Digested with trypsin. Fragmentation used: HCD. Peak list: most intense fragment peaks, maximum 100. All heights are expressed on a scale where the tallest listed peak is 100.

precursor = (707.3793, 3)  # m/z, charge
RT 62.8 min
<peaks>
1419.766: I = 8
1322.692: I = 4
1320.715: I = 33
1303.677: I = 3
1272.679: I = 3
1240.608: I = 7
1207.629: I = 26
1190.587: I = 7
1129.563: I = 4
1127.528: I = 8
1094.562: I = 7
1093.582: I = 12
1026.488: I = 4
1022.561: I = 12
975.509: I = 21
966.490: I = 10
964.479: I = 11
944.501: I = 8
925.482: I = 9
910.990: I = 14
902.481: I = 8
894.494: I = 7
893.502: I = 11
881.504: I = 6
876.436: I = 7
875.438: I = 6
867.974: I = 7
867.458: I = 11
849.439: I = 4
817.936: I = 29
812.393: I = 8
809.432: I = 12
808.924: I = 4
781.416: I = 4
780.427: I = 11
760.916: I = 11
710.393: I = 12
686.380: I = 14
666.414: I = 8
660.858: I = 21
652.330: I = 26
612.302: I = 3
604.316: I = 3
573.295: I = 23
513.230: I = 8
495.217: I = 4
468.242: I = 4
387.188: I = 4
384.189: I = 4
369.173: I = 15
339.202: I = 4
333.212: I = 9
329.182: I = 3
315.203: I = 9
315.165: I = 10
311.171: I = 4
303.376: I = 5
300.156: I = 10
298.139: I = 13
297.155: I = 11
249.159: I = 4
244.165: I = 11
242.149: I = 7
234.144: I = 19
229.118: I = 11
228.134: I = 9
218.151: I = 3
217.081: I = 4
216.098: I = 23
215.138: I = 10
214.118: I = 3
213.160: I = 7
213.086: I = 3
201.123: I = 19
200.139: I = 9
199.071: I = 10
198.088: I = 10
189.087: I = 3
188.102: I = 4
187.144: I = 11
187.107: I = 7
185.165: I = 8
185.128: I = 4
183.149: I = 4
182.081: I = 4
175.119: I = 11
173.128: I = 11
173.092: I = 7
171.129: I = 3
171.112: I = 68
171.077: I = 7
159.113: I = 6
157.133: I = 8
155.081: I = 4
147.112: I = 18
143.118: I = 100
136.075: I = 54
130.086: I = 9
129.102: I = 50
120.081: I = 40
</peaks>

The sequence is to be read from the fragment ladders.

With m/z 707.3793 and charge 3+, the precursor has a neutral mass of 2119.116 Da.

From a start of water plus a proton (19.018), the y ions read from the C-terminal end:
y1 147.112: +128.094 = K
y2 234.144: +87.032 = S
y3 333.212: +99.068 = V
y ion 652.330: +319.118 = a gap of unknown composition
y ion 780.427: +128.097 = K
y ion 893.502: +113.075 = L/I
y ion 1022.561: +129.059 = E
y ion 1093.582: +71.021 = A
y ion 1207.629: +114.047 = N
y ion 1320.715: +113.086 = L/I
y ion 1419.766: +99.051 = V
Gap between the last y ion and the whole peptide (MH+): 700.36 = a gap of unknown composition

Stepping through the b ions from the N-terminus, beginning from a proton (1.007):
b2 171.112: +170.105 = a gap that fits A + V, or G + L/I (order open)
b3 300.156: +129.044 = E
b4 387.188: +87.032 = S

Across the two ladders, b 387.188 to the complement of y 1419.766: 314.18 = a gap that fits K + W (order open)

These steps get as far as <170.105>ES<314.18>VLNAELK<319.118>VSK, leaving the gaps open. Each L may be isoleucine.

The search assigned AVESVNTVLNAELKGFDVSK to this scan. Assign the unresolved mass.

170.105 Da is AV, whose residues add up to 170.106.
314.18 Da is VNT, whose residues add up to 314.159.
319.118 Da is GFD, whose residues add up to 319.117.
The peptide's calculated mass is 2119.116 Da.

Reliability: confident
Identified fragments: [(120.081, "F immonium"), (129.102, "y1-H2O"), (130.086, "y1-NH3"), (143.118, "a2"), (147.112, "y1"), (159.113, "SV-CO internal"), (171.112, "b2"), (173.128, "TV-CO internal"), (185.165, "VL-CO internal"), (187.107, "SV internal"), (188.102, "NT-CO internal"), (189.087, "ES-CO internal"), (198.088, "NT-H2O internal"), (199.071, "ES-H2O internal"), (200.139, "LN-CO internal"), (201.123, "TV internal"), (213.160, "VL internal"), (214.118, "VN internal"), (216.098, "NT internal"), (217.081, "ES internal"), (228.134, "LN internal"), (229.118, "VE internal"), (234.144, "y2"), (297.155, "VNT-H2O internal"), (300.156, "b3"), (315.165, "VNT internal"), (315.203, "y3-H2O"), (333.212, "y3"), (369.173, "b4-H2O"), (387.188, "b4"), (468.242, "b5-H2O"), (604.316, "y11^2+"), (652.330, "y6"), (660.858, "y12^2+"), (710.393, "y13^2+"), (760.916, "y14^2+"), (780.427, "y7"), (808.924, "y15-H2O^2+"), (809.432, "y15-NH3^2+"), (817.936, "y15^2+"), (893.502, "y8"), (902.481, "y17-NH3^2+"), (910.990, "y17^2+"), (966.490, "y18-H2O^2+"), (975.509, "y18^2+"), (1022.561, "y9"), (1093.582, "y10"), (1190.587, "y11-NH3"), (1207.629, "y11"), (1303.677, "y12-NH3"), (1320.715, "y12"), (1322.692, "b13-H2O"), (1419.766, "y13")]